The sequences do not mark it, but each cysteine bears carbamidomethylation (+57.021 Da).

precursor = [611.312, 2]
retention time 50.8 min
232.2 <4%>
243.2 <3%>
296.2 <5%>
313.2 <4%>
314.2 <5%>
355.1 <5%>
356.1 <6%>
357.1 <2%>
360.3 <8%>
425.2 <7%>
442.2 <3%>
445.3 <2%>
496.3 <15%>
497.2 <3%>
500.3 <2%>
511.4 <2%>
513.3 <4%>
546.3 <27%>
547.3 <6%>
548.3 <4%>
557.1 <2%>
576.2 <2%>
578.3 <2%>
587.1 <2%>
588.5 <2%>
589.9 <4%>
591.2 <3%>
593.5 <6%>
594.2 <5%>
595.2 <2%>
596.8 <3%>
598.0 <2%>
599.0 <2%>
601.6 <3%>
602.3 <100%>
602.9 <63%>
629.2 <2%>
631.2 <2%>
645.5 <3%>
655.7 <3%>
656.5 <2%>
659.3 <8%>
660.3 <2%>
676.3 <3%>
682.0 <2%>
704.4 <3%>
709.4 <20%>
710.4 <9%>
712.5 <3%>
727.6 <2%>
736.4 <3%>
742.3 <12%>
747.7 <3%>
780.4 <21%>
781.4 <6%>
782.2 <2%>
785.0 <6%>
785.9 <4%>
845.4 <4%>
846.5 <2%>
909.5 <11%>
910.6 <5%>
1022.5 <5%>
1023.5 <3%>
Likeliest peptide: QALEAYWQGR [99%]
Modifications: none
Monoisotopic mass: 1220.5938 Da
Bond coverage: 7 of 9
Precursor neutral mass: 1220.609 Da
Fragment annotation: p-H2O 2+ (602.3) | y4 (546.3) | y6 (780.4) | y5 (709.4) | b5-NH3 (496.3) | y7 (909.5) | y5 iso1 (710.4) | y3 (360.3) | b6-NH3 (659.3) | b4-NH3 (425.2) | y6 iso1 (781.4) | y8 (1022.5) | b3-NH3 (296.2) | y7 iso1 (910.6) | b7-NH3 (845.4) | b5 (513.3) | b3 (313.2) | y2 (232.2) | b6 (676.3) | b5-NH3 iso1 (497.2) | b4 (442.2) | y8 iso1 (1023.5) | b7-NH3 iso1 (846.5) | b6-NH3 iso1 (660.3)

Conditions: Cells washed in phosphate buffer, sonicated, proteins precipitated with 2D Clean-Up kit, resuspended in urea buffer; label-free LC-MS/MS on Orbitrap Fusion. Sample conditions: organism: Azotobacter chroococcum; strain: NCIMB 8003; material: cells. Digested with trypsin. Instrument: Orbitrap Fusion, CID. The fragment scans are low resolution (about ±0.5 m/z).